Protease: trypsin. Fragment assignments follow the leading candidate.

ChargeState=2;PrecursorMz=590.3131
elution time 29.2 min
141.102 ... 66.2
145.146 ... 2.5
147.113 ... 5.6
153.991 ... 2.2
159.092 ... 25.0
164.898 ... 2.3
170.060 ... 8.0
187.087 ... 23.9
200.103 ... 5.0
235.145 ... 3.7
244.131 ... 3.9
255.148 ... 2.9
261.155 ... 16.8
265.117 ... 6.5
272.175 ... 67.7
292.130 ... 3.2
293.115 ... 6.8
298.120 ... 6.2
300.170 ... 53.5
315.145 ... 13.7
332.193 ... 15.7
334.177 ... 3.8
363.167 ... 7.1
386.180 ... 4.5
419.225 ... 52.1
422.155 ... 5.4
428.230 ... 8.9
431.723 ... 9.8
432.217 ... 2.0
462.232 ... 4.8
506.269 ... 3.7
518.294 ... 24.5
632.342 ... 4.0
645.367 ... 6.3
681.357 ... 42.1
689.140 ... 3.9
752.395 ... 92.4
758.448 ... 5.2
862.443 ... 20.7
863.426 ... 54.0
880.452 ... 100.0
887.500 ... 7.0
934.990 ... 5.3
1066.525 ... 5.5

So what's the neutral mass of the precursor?
1178.612 Da = 2 × (m/z − 1.00728).

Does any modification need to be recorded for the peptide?
Modifications to report: none.

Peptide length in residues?
Length: 10 residues.

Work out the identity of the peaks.
147.113 y1, 261.155 y2, 332.193 y3, 419.225 y4, 518.294 y5, 681.357 y6, 752.395 y7, 880.452 y8, 1066.525 y9, 300.170 b2, 428.230 b3, 244.131 y2-NH3, 862.443 y8-H2O, 863.426 y8-NH3, 431.723 y8-H2O++, 432.217 y8-NH3++, 272.175 a2, 200.103 int QA, 315.145 int WQ, 334.177 int AYV, 363.167 int QAY, 386.180 int WQA, 462.232 int QAYV, 159.092 Imm-W

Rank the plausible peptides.
LWQAYVSANK
Posterior probability: 99%

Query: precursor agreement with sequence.
By calculation the m/z is 590.3115, which means an error of +2.7 ppm.

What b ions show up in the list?
b2 and b3.

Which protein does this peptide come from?
Probable alpha,alpha-trehalose-phosphate synthase [UDP-forming] 10 (TPS10, O80738), residues 176 to 185; number of other genes with the same peptide: 9.